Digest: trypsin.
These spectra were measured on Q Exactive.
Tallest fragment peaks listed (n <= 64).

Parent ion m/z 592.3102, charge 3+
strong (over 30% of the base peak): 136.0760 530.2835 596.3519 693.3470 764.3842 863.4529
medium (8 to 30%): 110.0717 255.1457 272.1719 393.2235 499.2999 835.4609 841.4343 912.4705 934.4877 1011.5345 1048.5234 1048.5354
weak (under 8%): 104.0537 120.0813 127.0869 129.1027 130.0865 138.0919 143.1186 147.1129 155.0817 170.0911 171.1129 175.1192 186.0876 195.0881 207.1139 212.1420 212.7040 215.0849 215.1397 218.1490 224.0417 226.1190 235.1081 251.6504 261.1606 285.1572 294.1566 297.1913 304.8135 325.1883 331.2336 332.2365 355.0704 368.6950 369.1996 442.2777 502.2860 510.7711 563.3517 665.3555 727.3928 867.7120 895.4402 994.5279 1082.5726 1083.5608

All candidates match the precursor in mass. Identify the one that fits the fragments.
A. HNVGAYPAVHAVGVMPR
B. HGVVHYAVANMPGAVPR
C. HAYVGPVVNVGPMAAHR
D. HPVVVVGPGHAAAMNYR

Final answer: B, HGVVHYAVANMPGAVPR. Counting the matched b and y ions gives 3 for A, 19 for B, 1 for C and 1 for D.

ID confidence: firm
Ions assigned:
175.1192 y1
272.1719 y2
442.2777 y4
499.2999 y5
596.3519 y6
727.3928 y7
841.4343 y8
912.4705 y9
1011.5345 y10
1082.5726 y11
195.0881 b2
294.1566 b3
393.2235 b4
530.2835 b5
693.3470 b6
764.3842 b7
863.4529 b8
934.4877 b9
1048.5354 b10
255.1457 y2-NH3
895.4402 y9-NH3
502.2860 a5
665.3555 a6
835.4609 a8
127.0869 internal-PG-CO
143.1186 internal-AV-CO
155.0817 internal-PG
171.1129 internal-AV
186.0876 internal-AN
207.1139 internal-YA-CO
226.1190 internal-PGA
235.1081 internal-YA
285.1572 internal-VAN
325.1883 internal-PGAV
104.0537 Imm-M
110.0717 Imm-H
136.0760 Imm-Y